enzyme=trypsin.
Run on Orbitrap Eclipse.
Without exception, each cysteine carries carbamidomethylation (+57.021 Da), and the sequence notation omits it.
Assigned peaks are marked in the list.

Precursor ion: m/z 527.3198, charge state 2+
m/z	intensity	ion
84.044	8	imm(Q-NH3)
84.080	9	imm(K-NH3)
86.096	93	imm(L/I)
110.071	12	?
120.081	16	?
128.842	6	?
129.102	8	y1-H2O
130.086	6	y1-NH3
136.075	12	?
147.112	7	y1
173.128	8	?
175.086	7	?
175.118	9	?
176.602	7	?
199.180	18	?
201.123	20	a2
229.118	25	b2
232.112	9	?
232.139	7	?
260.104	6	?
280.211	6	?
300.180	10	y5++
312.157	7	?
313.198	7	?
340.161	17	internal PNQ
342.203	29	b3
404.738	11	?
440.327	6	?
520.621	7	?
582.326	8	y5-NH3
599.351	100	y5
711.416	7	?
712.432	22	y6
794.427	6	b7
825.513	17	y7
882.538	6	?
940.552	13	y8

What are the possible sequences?
LDLLPNQLK 0.99

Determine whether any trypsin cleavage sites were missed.
No.

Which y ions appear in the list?
y1, y5, y6, y7 and y8.

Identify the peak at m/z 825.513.
m/z 825.513 is identified as y7, representing the last 7 residues (LLPNQLK), charge 1+.

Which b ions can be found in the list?
b2, b3 and b7.